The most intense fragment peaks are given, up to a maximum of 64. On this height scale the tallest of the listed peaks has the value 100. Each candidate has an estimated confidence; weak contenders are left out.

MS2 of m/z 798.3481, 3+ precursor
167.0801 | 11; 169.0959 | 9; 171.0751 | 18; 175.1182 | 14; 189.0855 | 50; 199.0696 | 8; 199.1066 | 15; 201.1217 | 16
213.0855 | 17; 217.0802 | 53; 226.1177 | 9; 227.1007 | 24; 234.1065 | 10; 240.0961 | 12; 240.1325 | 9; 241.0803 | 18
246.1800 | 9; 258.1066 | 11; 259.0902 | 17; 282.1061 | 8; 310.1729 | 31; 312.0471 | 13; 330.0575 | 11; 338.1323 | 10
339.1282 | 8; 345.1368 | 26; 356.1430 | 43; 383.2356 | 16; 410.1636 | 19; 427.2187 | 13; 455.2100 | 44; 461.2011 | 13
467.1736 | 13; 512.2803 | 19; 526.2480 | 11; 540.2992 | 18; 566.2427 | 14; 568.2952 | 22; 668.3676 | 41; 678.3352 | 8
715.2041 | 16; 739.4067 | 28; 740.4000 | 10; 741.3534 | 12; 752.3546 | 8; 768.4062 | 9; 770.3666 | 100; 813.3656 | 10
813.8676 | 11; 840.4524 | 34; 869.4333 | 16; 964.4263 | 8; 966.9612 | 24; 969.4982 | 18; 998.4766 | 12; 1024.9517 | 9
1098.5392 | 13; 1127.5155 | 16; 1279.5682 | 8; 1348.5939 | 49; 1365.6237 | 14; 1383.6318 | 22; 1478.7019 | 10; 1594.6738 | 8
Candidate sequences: {"SEQPEEVLSS[Phospho]EEETAGVEHVK": "50%", "SEQPEEVLS[Phospho]SEEETAGVEHVK": "45%"}
Too few site-determining ions to place the modification firmly.
Source protein: Receptor-type tyrosine-protein phosphatase N2 (Ptprn2, Q63475); Organism: Rattus norvegicus
Marked peaks, taking the likeliest candidate:
189.09,a2+
199.07,b2-H2O+
217.08,b2+
246.18,y2+
338.13,internal-PEE-H2O
345.14,b3+
356.14,internal-PEE
383.24,y3+
455.21,internal-PEEV
512.28,y4+
568.30,internal-PEEVL
668.37,y6+
739.41,y7+
840.45,y8+
969.50,y9+
1024.95,y18++
1098.54,y10+
1383.63,y13-H3PO4+
1594.67,y14+

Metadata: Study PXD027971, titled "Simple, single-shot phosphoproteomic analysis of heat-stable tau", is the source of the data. The study covers Macaca mulatta and Rattus norvegicus. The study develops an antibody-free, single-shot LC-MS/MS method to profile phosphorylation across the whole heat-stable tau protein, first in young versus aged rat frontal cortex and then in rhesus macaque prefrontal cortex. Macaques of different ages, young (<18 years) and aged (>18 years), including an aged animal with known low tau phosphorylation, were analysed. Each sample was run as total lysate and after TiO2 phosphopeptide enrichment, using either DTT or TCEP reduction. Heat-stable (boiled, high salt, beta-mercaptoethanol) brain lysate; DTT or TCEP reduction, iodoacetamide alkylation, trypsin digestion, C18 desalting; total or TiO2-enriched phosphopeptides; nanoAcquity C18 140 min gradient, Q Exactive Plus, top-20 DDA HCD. Protease used: trypsin.